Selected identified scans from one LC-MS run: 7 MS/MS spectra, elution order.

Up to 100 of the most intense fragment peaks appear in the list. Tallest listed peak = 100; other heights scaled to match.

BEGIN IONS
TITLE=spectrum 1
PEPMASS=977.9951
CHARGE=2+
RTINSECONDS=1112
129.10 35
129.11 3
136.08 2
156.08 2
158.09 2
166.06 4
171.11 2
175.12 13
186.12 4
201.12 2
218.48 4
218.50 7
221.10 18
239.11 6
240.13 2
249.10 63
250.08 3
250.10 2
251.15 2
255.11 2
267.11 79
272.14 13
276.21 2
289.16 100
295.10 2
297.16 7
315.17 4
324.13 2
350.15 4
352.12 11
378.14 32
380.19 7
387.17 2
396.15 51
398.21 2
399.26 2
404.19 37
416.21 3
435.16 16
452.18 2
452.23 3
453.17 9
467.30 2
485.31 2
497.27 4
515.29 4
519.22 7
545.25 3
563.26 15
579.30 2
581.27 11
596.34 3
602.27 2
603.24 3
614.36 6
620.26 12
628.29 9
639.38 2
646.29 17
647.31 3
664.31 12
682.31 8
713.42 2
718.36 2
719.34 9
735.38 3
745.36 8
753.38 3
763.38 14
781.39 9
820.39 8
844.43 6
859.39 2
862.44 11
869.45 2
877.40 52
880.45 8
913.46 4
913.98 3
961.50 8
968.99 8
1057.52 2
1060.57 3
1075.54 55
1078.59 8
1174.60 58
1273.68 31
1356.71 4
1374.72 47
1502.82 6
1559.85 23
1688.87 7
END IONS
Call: EHEGKTVVVVGTVTDDNR (99%)
Calculated mass: 1953.9756 Da | Bond coverage: 15 of 17 | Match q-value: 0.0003
Interpreted peaks: 129.11: Imm-R, 158.09: y1-NH3, 175.12: y1, 186.12: GK internal, 201.12: TV internal, 239.11: a2, 249.10: b2-H2O, 267.11: b2, 272.14: y2-NH3, 289.16: y2, 297.16: EGK-H2O internal, 315.17: EGK internal, 324.13: HEG internal, 378.14: b3-H2O, 396.15: b3, 399.26: TVVV internal, 404.19: y3, 416.21: EGKT internal, 435.16: b4-H2O, 452.23: HEGK internal, 453.17: b4, 519.22: y4, 563.26: b5-H2O, 579.30: y11-NH3++, 581.27: b5, 603.24: y5-NH3, 620.26: y5, 664.31: b6-H2O, 682.31: b6, 719.34: y6, 753.38: a7, 763.38: b7-H2O, 781.39: b7, 820.39: y7, 859.39: y8-H2O, 862.44: b8-H2O, 877.40: y8, 880.45: b8, 961.50: b9-H2O, 968.99: precursor-H2O++, 1057.52: y10-H2O, 1060.57: b10-H2O, 1075.54: y10, 1078.59: b10, 1174.60: y11, 1273.68: y12, 1356.71: y13-H2O, 1374.72: y13, 1502.82: y14, 1559.85: y15, 1688.87: y16

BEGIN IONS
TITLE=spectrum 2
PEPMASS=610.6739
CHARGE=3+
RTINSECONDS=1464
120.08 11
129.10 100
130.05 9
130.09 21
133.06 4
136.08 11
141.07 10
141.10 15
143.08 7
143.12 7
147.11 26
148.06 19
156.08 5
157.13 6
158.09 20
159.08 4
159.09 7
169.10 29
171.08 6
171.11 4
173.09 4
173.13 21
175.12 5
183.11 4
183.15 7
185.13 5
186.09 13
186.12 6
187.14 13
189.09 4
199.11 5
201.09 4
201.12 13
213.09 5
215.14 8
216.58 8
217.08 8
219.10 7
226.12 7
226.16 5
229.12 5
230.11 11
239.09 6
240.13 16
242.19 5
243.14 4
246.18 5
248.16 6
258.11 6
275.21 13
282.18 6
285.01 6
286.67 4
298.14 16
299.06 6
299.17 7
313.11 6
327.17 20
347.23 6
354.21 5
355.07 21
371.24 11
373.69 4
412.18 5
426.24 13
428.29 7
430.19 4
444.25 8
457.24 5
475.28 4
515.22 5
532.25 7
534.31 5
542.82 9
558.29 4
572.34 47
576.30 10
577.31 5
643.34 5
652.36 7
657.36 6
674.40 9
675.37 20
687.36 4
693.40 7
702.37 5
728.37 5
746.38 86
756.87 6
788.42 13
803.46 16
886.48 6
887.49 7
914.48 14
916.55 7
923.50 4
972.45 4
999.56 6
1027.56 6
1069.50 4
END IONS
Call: TIRYPDPAIKVNDTVK (99%)
Calculated mass: 1829.0047 Da | Bond coverage: 11 of 15 | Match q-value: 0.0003
Interpreted peaks: 129.10: y1-H2O, 130.09: y1-NH3, 136.08: Imm-Y, 147.11: y1, 186.12: b3++, 187.14: a2, 215.14: b2, 246.18: y2, 282.18: PAI internal, 347.23: y3, 354.21: b3-NH3, 371.24: b3, 373.69: b6++, 430.19: VNDT internal, 444.25: y4-H2O, 457.24: KVND internal, 532.25: RYPD internal, 534.31: b4, 542.82: y10++, 558.29: y5-H2O, 576.30: y5, 657.36: y6-H2O, 675.37: y6, 728.37: b6-H2O, 746.38: b6, 803.46: y7, 886.48: a8, 887.49: a8 M+1, 914.48: b8, 916.55: y8, 999.56: a9, 1027.56: b9

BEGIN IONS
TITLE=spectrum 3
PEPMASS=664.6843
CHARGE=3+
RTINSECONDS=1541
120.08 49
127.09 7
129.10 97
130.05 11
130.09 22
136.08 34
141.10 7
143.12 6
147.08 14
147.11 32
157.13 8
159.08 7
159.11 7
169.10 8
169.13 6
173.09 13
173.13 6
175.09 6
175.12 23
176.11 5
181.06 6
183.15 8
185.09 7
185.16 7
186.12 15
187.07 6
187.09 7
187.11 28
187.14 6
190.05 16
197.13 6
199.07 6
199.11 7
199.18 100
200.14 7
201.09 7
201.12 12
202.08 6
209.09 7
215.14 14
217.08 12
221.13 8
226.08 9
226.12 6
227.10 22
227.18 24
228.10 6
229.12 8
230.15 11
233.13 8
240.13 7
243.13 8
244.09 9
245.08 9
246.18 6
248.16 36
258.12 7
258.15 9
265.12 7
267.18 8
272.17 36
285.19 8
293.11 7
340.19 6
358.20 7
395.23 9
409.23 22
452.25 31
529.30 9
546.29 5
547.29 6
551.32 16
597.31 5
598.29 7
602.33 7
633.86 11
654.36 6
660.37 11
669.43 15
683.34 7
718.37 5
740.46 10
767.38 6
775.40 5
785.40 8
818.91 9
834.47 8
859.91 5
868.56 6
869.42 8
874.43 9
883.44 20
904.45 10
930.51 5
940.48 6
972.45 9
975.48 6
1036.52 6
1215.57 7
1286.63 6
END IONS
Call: IIENSEGGRTTPSVVGFTK (99%)
Calculated mass: 1991.0324 Da | Bond coverage: 8 of 18 | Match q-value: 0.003 | Source protein: Iron-sulfur cluster biogenesis chaperone, mitochondrial (AA0117_g551, A0A177DXK2)
Interpreted peaks: 120.08: Imm-F, 129.10: y1-H2O, 130.09: y1-NH3, 147.11: y1, 199.18: a2, 226.08: EGG-H2O internal, 227.18: b2, 230.15: y2-H2O, 244.09: EGG internal, 248.16: y2, 395.23: y3, 409.23: y8-NH3++, 452.25: y4, 551.32: y5, 818.91: y16++, 834.47: y8, 874.43: y17-H2O++, 883.44: y17++

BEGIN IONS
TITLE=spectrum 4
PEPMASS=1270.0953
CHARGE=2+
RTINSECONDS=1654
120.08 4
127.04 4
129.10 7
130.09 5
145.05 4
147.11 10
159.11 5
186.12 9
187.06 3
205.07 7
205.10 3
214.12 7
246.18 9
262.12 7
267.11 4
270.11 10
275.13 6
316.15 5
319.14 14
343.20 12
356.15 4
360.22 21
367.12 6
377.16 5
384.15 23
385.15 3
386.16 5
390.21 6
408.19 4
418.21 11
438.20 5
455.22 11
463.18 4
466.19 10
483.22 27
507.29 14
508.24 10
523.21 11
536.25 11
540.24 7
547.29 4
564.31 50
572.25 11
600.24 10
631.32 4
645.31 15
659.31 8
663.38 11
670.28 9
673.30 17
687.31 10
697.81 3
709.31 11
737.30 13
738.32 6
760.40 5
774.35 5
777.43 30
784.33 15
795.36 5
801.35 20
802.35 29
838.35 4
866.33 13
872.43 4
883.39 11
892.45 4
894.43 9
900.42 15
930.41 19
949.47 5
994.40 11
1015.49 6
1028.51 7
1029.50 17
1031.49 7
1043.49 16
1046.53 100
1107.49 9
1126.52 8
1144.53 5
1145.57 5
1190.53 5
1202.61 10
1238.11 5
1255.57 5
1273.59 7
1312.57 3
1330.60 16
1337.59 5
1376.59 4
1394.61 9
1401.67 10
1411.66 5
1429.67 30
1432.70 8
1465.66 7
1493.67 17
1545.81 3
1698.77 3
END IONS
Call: SVEM[+15.9949]HHEQLTEGVPGDNVGFNVK (99%)
Calculated mass: 2538.1809 Da | Bond coverage: 19 of 22 | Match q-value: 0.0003
Interpreted peaks: 120.08: Imm-F, 129.10: y1-H2O, 130.09: y1-NH3, 147.11: y1, 159.11: a2, 186.12: NV-CO internal, 205.10: GF internal, 214.12: NV internal, 246.18: y2, 262.12: FN internal, 267.11: HE internal, 270.11: PGD internal, 275.13: HH internal, 316.15: b3, 319.14: GFN internal, 343.20: y3-NH3, 360.22: y3, 384.15: PGDN internal, 418.21: NVGF internal, 463.18: b4, 483.22: PGDNV internal, 507.29: y4, 536.25: b5-CH4SO, 540.24: PGDNVG internal, 547.29: y5-NH3, 564.31: y5, 572.25: a5, 600.24: b5, 663.38: y6, 673.30: b6-CH4SO, 697.81: b12++, 709.31: a6, 737.30: b6, 738.32: b13-H2O++, 760.40: y7-NH3, 777.43: y7, 802.35: b7-CH4SO, 838.35: a7, 866.33: b7, 892.45: y8, 930.41: b17-NH3++, 949.47: y9, 994.40: b8, 1028.51: y10-H2O, 1029.50: y10-NH3, 1043.49: b9-CH4SO, 1046.53: y10, 1107.49: b9, 1144.53: b10-CH4SO, 1190.53: b10-H2O, 1202.61: y12, 1238.11: precursor-CH4SO++, 1273.59: b11-CH4SO, 1330.60: b12-CH4SO, 1337.59: b11, 1376.59: b12-H2O, 1394.61: b12, 1429.67: b13-CH4SO, 1432.70: y14, 1493.67: b13, 1545.81: y15, 1698.77: b16-CH4SO

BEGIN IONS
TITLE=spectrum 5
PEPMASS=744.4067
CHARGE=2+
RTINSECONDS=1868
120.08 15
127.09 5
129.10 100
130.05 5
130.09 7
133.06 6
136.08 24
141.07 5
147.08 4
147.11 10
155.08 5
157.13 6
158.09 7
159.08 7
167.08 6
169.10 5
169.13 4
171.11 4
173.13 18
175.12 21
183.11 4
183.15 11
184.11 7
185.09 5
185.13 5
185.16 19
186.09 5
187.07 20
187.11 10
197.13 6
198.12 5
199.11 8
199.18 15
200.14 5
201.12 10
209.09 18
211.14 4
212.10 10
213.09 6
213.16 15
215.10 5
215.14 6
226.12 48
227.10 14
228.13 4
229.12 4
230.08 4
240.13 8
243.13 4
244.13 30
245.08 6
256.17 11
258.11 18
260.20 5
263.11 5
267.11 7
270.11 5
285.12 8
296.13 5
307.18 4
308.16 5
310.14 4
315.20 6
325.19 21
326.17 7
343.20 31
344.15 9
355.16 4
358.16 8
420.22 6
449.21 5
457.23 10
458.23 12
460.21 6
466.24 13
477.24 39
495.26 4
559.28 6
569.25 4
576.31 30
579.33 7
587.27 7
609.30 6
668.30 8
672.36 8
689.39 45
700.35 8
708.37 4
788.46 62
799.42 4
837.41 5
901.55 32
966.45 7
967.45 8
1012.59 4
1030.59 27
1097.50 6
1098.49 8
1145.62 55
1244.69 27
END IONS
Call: DKVDEIVLVGGSTR (99%)
Calculated mass: 1486.7991 Da | Bond coverage: 10 of 13 | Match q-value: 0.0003 | Source protein: non-chaperonin molecular chaperone ATPase (AA0117_g8627, A0A177DPM7)
Interpreted peaks: 158.09: y1-NH3, 175.12: y1, 185.16: IV-CO internal, 187.11: VD-CO internal, 213.16: IV internal, 215.10: VD internal, 215.14: EI-CO internal, 226.12: b2-H2O, 227.10: b2-NH3, 243.13: EI internal, 244.13: b2, 245.08: DE internal, 315.20: a3, 325.19: b3-H2O, 326.17: b3-NH3, 343.20: b3, 344.15: VDE internal, 358.16: DEI internal, 420.22: y4, 457.23: VDEI internal, 458.23: b4, 460.21: y5-NH3, 477.24: y5, 559.28: y6-NH3, 569.25: b5-H2O, 576.31: y6, 587.27: b5, 672.36: a6, 689.39: y7, 700.35: b6, 788.46: y8, 799.42: b7, 901.55: y9, 1030.59: y10, 1145.62: y11, 1244.69: y12

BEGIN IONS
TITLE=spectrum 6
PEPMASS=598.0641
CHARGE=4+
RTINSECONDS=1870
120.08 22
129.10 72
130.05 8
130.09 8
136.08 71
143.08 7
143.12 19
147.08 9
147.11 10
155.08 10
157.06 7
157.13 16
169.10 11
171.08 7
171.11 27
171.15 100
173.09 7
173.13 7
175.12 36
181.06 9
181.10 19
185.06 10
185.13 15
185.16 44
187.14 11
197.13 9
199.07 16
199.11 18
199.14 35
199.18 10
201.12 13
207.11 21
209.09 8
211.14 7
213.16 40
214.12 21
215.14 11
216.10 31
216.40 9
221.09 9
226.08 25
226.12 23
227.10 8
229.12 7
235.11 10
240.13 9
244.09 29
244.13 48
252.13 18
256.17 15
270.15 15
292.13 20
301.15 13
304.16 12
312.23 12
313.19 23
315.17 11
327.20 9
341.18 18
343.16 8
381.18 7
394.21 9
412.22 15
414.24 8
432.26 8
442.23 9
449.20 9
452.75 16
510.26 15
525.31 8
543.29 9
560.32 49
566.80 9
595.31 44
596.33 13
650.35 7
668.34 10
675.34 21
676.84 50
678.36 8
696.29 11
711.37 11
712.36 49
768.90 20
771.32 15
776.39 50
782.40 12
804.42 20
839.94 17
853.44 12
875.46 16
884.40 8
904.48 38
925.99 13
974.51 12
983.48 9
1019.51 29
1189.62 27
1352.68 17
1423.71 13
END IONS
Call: VVNEPTAAALAYGLDKTDQKER (99%)
Calculated mass: 2388.2285 Da | Bond coverage: 20 of 21 | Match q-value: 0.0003 | Source protein: Endoplasmic reticulum chaperone BIP (AA0117_g6657, A0A177D9G3)
Interpreted peaks: 136.08: Imm-Y, 143.08: AA internal, 143.12: GL-CO internal, 155.08: TA-H2O internal, 157.13: AL-CO internal, 171.11: GL internal, 171.15: a2, 173.09: TA internal, 175.12: y1, 181.10: PT-H2O internal, 185.13: AL internal, 199.11: PT internal, 199.14: b2, 201.12: LD-CO internal, 207.11: AY-CO internal, 209.09: EP-H2O internal, 214.12: VN internal, 216.10: NE-CO internal, 221.09: YG internal, 226.08: NE-H2O internal, 227.10: EP internal, 229.12: LD internal, 235.11: AY internal, 244.09: NE internal, 244.13: DK internal, 252.13: PTA-H2O internal, 256.17: AAL internal, 270.15: PTA internal, 292.13: AYG internal, 304.16: y2, 313.19: b3, 315.17: TAAA internal, 327.20: AAAL internal, 341.18: PTAA internal, 343.16: VNE internal, 412.22: PTAAA internal, 414.24: a4, 432.26: y3, 442.23: b4, 449.20: YGLD internal, 452.75: y7++, 510.26: y8++, 525.31: PTAAAL internal, 543.29: y4-NH3, 560.32: y4, 566.80: y9++, 595.31: y10++, 668.34: y11-NH3++, 675.34: y5, 676.84: y11++, 711.37: b7, 712.36: y12++, 768.90: y13++, 776.39: y6, 782.40: b8, 804.42: y14++, 839.94: y15++, 853.44: b9, 875.46: y16++, 904.48: y7, 925.99: y17++, 974.51: y18++, 1019.51: y8, 1189.62: y10, 1352.68: y11, 1423.71: y12

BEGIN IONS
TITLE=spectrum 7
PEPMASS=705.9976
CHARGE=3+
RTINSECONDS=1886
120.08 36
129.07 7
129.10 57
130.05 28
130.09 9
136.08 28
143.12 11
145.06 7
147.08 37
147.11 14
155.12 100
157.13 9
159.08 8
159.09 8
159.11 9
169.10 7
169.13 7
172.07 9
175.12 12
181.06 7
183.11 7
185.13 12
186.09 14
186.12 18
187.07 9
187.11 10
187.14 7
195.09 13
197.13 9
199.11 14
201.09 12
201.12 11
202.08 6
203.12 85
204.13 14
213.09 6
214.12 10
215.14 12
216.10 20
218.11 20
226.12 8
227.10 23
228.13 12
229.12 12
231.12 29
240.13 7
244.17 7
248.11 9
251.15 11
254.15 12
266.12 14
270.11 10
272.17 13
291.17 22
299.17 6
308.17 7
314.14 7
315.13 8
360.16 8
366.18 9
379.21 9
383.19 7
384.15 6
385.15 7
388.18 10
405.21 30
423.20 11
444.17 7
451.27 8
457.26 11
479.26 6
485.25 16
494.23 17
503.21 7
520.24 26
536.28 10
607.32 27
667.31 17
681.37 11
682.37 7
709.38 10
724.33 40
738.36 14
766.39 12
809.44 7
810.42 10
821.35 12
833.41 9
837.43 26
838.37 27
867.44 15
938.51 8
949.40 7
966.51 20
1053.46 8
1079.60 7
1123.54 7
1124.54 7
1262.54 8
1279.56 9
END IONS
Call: VMIDLHGAPESQNGFDNSGK (99%)
Calculated mass: 2114.9691 Da | Bond coverage: 13 of 19 | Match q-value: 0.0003 | Source protein: glucan 1,3-beta-glucosidase (AA0117_g8898, A0A177DD91)
Interpreted peaks: 120.08: Imm-F, 129.10: y1-H2O, 130.09: y1-NH3, 147.11: y1, 186.12: y2-H2O, 187.11: y2-NH3, 203.12: a2, 204.13: y2, 226.12: GAP internal, 231.12: b2, 266.12: HGA internal, 291.17: y3, 308.17: LHG internal, 314.14: PES internal, 360.16: MID internal, 366.18: DLH internal, 379.21: LHGA internal, 388.18: y4-NH3, 405.21: y4, 423.20: DLHG internal, 479.26: IDLH internal, 503.21: y5-NH3, 520.24: y5, 667.31: y6, 681.37: a6, 709.38: b6, 724.33: y7, 766.39: b7, 809.44: a8, 821.35: y8-NH3, 837.43: b8, 838.37: y8, 949.40: y9-NH3, 1053.46: y10, 1279.56: y12

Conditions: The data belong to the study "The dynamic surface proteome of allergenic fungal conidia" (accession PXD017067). Live conidia washed in ammonium bicarbonate, shaved with trypsin for 5 min, filtered and dried; secreted proteins purified by C4 SPE and digested. Nano-RSLC C18 reversed-phase, Q Exactive Plus/HF, positive mode, Top10 DDA with HCD. Sample conditions: organism: Alternaria alternata; material: resting conidia. Proteolytic enzyme: trypsin.